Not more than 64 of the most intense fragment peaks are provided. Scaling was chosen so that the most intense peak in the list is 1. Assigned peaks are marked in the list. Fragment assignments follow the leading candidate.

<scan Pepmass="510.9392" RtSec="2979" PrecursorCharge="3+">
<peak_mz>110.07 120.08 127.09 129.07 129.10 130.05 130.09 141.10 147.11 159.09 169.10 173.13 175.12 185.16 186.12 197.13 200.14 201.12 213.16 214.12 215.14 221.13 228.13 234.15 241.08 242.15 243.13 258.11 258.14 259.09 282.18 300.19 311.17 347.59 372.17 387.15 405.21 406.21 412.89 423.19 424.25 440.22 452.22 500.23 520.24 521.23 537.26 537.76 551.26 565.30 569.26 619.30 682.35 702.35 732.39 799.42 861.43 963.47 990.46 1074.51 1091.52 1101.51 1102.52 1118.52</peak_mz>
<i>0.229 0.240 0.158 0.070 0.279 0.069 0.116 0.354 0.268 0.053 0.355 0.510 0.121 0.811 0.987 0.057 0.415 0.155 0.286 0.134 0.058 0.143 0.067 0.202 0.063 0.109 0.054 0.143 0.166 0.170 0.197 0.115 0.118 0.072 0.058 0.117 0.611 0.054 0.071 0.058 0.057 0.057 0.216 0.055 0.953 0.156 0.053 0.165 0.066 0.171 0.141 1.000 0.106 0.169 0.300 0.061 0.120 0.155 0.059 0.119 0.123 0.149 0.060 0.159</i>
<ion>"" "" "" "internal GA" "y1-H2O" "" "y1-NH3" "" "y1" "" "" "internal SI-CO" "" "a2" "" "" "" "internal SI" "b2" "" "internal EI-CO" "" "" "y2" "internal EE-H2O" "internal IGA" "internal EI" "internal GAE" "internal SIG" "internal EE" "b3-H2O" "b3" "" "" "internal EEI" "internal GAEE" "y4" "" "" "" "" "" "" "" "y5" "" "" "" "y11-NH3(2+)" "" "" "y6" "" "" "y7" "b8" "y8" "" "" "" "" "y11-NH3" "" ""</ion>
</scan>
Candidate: LVSIGAEEIVDGNSK
ID confidence: firm, 99%
Molecular formula: C65H111N17O25
Monoisotopic mass: 1529.7937 Da
Precursor neutral mass: 1529.796 Da
Order not shown by the fragments: L1-V2, I4-E7, G12-N13

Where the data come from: This one is from Xenopus laevis. Proteins trypsin-digested overnight, desalted on ZipTip C18; nanoLC (50 cm PepMap C18, 98 min gradient) on Q Exactive Plus, full scan 70,000 resolution, HCD Top20 data-dependent MS/MS. The protease here was trypsin. The spectra were recorded on Q Exactive Plus.